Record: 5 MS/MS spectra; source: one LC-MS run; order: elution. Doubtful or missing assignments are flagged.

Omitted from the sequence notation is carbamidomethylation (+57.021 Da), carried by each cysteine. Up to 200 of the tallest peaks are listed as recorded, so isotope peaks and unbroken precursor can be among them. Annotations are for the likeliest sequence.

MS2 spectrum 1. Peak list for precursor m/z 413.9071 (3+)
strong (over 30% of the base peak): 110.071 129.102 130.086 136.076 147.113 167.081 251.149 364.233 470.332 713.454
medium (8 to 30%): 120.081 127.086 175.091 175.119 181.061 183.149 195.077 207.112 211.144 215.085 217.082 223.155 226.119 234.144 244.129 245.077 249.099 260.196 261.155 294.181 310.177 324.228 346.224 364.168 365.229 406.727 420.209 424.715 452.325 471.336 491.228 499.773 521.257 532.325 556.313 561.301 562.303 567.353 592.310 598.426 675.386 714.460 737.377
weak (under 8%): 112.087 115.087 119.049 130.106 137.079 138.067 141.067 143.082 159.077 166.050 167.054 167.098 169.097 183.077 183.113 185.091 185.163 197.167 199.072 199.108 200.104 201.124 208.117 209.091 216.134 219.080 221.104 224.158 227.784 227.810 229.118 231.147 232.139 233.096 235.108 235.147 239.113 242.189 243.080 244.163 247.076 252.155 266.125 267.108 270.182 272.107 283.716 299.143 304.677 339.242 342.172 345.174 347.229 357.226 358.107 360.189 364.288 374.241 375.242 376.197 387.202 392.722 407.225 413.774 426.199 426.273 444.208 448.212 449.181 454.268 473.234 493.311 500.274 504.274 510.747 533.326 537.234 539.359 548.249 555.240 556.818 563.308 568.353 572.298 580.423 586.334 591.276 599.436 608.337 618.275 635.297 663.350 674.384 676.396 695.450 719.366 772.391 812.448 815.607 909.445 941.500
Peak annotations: no assignments
Putative peptide: unknown
Part of the spectrum fits: HLIPAANTGESK (3+, m/z 413.22): 147.113 -> y1; 234.144 -> y2; 251.149 -> b2; 364.233 -> b3; 420.209 -> y4; 521.257 -> y5; 532.325 -> b5; 635.297 -> y6

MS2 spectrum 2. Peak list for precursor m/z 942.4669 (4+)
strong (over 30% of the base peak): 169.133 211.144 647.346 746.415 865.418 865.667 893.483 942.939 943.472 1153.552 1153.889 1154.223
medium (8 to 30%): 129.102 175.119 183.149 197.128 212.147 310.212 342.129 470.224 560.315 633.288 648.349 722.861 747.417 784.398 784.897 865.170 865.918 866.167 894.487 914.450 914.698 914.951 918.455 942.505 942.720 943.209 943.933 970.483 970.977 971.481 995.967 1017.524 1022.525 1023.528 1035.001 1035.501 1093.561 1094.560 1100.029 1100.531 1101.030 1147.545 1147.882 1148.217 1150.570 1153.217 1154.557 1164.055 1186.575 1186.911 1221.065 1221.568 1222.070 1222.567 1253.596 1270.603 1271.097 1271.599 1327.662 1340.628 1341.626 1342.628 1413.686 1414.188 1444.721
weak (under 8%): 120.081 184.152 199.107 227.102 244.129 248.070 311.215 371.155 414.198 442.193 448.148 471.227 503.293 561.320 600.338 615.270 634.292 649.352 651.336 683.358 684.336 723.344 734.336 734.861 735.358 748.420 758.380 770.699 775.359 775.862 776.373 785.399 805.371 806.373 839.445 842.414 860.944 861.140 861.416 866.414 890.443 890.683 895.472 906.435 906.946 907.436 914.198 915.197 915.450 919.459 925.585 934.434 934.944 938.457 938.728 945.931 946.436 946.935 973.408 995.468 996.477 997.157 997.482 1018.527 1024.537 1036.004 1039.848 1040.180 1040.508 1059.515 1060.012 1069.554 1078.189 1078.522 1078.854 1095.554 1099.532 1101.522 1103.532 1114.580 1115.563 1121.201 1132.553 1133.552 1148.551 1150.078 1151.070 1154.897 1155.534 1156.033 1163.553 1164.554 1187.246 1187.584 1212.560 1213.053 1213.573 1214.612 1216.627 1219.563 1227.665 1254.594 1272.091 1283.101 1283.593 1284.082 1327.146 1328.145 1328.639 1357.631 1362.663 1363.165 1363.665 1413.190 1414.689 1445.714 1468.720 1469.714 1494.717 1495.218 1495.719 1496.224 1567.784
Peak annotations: no assignments
Putative peptide: unassigned

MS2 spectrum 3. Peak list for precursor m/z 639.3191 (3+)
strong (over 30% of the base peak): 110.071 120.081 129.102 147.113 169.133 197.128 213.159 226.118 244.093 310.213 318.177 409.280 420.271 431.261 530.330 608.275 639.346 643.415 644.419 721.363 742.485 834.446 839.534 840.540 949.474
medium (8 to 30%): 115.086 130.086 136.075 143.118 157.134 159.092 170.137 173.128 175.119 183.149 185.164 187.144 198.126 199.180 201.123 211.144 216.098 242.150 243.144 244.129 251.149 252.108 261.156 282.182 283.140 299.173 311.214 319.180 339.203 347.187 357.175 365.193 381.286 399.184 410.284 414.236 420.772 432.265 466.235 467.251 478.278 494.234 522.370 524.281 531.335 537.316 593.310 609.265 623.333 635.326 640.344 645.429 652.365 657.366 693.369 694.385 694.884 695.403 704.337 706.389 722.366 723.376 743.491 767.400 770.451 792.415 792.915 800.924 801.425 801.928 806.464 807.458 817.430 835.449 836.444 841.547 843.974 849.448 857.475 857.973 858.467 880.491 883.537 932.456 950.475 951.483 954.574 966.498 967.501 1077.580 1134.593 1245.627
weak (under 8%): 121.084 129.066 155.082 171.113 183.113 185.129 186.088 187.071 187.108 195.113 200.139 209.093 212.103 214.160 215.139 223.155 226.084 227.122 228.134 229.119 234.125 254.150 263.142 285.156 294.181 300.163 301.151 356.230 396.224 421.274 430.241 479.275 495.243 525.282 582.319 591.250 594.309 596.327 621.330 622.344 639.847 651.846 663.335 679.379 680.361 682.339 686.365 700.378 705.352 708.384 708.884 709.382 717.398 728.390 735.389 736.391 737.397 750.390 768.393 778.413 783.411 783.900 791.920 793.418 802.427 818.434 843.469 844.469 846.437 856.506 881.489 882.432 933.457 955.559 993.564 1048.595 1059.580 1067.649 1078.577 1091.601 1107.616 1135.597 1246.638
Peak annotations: no assignments
Putative peptide: no reliable match
Part of the spectrum fits: NELHNLLDKPQLQGIPVLVLGNK (4+, m/z 638.87): 147.113 -> y1; 244.093 -> b2; 261.156 -> y2; 318.177 -> y3; 357.175 -> b3; 431.261 -> y4; 494.234 -> b4; 530.330 -> y5; 608.275 -> b5; 643.415 -> y6; 721.363 -> b6; 742.485 -> y7; 834.446 -> b7; 839.534 -> y8; 949.474 -> b8

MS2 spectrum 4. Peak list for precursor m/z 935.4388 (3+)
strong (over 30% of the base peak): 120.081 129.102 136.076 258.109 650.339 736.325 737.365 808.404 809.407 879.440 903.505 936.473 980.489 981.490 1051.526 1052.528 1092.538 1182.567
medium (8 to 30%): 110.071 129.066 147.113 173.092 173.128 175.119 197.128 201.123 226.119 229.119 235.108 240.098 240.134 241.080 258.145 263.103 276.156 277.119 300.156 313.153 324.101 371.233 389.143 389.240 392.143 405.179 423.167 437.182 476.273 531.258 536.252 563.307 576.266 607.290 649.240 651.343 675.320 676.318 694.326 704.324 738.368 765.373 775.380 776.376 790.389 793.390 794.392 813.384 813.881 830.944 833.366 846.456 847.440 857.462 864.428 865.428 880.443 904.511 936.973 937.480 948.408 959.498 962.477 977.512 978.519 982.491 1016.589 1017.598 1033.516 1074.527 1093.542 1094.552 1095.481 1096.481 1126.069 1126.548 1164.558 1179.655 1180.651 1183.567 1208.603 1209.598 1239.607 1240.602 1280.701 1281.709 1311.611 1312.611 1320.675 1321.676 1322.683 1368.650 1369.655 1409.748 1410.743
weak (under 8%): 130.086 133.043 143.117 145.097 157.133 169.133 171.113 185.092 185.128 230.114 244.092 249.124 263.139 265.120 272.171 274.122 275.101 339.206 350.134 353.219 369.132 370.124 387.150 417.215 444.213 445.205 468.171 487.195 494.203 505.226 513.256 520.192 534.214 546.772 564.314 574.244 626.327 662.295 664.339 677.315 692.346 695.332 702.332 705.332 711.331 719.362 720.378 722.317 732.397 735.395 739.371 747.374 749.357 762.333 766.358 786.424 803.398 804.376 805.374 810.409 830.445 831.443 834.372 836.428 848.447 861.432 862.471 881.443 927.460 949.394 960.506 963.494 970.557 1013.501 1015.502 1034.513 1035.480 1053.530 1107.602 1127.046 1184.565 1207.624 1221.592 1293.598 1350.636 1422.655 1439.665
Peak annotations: no assignments
Putative peptide: no reliable match

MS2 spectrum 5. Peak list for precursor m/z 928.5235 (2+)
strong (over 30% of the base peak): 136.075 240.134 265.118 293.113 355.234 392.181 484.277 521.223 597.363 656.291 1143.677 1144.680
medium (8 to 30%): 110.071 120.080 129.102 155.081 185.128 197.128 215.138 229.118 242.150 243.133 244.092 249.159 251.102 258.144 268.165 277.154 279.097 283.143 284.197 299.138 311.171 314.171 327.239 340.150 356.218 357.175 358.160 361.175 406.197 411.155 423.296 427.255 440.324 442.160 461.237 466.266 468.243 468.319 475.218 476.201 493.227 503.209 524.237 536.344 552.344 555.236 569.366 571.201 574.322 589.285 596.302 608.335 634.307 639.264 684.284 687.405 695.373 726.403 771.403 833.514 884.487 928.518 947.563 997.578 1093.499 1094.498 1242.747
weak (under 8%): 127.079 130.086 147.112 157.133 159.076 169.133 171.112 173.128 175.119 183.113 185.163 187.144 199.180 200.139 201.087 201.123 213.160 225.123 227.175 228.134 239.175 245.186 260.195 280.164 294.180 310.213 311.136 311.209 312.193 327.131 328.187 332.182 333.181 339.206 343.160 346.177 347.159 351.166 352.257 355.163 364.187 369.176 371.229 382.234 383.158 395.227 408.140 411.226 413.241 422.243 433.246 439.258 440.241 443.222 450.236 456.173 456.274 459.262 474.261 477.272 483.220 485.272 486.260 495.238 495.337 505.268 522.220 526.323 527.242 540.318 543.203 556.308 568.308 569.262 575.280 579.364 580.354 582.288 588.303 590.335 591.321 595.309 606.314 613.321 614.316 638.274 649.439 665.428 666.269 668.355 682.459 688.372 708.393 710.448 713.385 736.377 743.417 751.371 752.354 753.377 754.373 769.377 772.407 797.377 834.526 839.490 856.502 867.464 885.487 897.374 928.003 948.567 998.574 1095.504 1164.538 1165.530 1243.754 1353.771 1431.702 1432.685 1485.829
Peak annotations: 147.112 -> y1 +K; 260.195 -> y2 +I; 536.344 -> y4 +YL; 649.439 -> y5 +L; 833.514 -> y7 +PS; 947.563 -> y8 +N; 1143.677 -> y10 +PV; 1242.747 -> y11 +V; 1485.829 -> y13 +DQ; 743.417 -> y13²⁺; 159.076 -> b2 +GT; 258.144 -> b3 +V; 371.229 -> b4 +L; 486.260 -> b5 +D; 614.316 -> b6 +Q; 713.385 -> b7 +V; 129.102 -> y1-H2O; 130.086 -> y1-NH3; 1353.771 -> y12-NH3; 240.134 -> b3-H2O; 468.243 -> b5-H2O; 596.302 -> b6-H2O; 695.373 -> b7-H2O; 299.138 -> NPS internal; 311.171 -> PVN internal; 328.187 -> VLD internal; 343.160 -> DQV internal; 346.177 -> SLY-H2O internal; 357.175 -> LDQ internal; 364.187 -> SLY internal; 461.237 -> PSLY internal; 477.272 -> SLYL internal; 574.322 -> PSLYL internal; 687.405 -> PSLYLI internal; 136.075 -> Y immonium; 948.567 -> y8 isotope; 1144.680 -> y10 isotope; 1243.754 -> y11 isotope
Putative peptide: GTVLDQVPVNPSLYLIK
Estimated confidence: probable, 90%
Not ruled out: n/a

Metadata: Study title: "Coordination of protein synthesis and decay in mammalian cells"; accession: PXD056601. The sample was sourced from Mus musculus. The study asks how changes in global protein synthesis rates alter protein degradation and dilution rates in mammalian cells. It combines live-cell imaging and modelling with label-free proteomics of mouse fibroblasts (NIH/3T3) and mouse embryonic stem cells (CGR8) treated with cycloheximide or DMSO vehicle. The sample was digested using trypsin. Instrument = Orbitrap Exploris 480; fragmentation = HCD.